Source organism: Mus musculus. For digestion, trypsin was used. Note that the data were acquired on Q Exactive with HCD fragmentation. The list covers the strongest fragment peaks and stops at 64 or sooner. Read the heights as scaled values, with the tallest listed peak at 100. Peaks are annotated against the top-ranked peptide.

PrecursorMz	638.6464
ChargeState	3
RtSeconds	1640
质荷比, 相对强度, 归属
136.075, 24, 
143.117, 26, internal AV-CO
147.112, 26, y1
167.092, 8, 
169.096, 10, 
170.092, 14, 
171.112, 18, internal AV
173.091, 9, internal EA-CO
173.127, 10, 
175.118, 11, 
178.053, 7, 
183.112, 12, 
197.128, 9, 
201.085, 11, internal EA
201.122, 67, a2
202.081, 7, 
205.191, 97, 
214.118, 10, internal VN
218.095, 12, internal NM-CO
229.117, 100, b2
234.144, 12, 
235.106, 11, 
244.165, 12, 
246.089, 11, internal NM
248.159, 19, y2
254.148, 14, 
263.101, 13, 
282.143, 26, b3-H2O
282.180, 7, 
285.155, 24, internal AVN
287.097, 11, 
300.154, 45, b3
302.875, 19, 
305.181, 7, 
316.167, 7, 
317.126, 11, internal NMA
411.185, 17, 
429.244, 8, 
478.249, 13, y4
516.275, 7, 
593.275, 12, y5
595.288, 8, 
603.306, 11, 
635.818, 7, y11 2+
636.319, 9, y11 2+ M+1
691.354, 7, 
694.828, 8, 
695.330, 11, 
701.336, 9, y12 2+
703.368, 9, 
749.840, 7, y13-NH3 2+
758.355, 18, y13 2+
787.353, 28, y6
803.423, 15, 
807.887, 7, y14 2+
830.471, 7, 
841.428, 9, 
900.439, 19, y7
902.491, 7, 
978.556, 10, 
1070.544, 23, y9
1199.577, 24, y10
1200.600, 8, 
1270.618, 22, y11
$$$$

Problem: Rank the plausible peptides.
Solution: VEAVNMAEGIIH(+57.02)DTETK - 90%

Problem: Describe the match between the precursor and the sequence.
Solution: With a calculated m/z of 638.6473, the error comes to -1.4 ppm.